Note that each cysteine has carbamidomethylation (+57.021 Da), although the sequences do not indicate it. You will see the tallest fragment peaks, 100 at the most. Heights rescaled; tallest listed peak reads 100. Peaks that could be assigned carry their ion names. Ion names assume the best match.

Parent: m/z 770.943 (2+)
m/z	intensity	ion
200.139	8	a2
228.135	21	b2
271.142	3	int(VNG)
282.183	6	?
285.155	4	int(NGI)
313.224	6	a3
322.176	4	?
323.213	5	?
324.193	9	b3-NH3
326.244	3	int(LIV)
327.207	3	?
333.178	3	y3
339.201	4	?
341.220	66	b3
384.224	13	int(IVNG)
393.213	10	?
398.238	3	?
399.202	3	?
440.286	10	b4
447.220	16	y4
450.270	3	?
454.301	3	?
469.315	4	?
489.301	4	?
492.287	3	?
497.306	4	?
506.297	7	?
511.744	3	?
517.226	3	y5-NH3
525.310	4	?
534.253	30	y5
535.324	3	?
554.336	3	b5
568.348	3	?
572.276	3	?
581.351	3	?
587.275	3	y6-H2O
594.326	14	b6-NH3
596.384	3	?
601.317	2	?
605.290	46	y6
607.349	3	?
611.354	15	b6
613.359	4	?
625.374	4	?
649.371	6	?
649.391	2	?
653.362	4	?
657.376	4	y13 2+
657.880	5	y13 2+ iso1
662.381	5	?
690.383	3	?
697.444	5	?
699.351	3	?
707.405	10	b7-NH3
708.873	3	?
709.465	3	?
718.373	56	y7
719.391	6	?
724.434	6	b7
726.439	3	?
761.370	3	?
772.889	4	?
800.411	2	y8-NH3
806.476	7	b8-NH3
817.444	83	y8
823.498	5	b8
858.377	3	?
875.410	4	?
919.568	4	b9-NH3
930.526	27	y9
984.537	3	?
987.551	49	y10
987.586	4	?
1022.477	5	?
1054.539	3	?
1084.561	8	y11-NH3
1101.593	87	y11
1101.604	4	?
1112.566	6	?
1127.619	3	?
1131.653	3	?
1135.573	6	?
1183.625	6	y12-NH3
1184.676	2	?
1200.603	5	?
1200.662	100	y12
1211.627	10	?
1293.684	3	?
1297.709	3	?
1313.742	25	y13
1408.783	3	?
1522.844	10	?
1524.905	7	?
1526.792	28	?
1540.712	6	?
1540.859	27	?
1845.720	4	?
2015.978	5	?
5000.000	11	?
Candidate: NLIVNGIVLASNGEK
Match confidence: secure, 99%
Chemical formula: C67H117N19O22
Explained intensity: 71%
Backbone bonds with an ion: 11 of 14
Precursor neutral mass: 1539.871 Da
Residues the ladder does not order: N1-L2, G13-K15

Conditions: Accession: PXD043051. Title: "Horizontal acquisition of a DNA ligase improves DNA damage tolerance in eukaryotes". The sample was obtained from Adineta vaga. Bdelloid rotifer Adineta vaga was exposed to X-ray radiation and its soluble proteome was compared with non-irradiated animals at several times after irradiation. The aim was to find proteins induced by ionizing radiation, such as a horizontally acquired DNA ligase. Sample conditions: material: whole animal soluble protein extract. The protein sample was treated with trypsin for digestion. Spectrometer: timsTOF Pro.